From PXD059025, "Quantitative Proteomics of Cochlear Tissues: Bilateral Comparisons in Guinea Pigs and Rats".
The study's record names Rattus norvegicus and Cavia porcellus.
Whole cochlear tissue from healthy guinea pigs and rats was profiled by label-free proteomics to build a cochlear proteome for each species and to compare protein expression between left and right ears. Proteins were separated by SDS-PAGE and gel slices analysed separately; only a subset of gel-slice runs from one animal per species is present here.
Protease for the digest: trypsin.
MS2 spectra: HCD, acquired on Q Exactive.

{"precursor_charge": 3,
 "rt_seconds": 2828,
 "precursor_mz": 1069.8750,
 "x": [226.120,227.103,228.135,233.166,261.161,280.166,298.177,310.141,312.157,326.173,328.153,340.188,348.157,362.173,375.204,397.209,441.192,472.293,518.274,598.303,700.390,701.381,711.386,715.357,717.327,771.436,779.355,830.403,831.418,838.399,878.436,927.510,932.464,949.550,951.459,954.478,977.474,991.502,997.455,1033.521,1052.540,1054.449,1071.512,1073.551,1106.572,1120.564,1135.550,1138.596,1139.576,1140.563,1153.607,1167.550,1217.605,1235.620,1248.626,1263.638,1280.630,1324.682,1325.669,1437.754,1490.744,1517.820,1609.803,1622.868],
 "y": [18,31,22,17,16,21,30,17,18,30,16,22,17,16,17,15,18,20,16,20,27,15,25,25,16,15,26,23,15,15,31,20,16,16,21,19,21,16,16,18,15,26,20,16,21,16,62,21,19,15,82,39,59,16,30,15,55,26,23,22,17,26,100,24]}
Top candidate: DTLSSNNQHGILPLSWNIPELVNM(+15.99)GQWK [90%]
Chemical formula: C142H219N39O44S
Matched intensity: 38%
Neutral mass: 3206.603 Da
Peak labels:
y(4)+ 518.274
y(6)+ 779.355
y(7)+ 878.436
y(8)+ 991.502
y(9)+ 1120.564
y(10)+ 1217.605
b(9)+ 997.455
b(10)+ 1054.449
b(11)+ 1167.550
b(12)+ 1280.630
b(14)+ 1490.744
y(6)-CH4SO+ 715.357
y(8)-CH4SO+ 927.510
y(10)-CH4SO+ 1153.607
b(3)-H2O+ 312.157
b(23)-NH3++ 1263.638
internal PLS-H2O 280.166
internal PLS 298.177
internal IPE 340.188
internal PLSWN 598.303
internal PLSWNI 711.386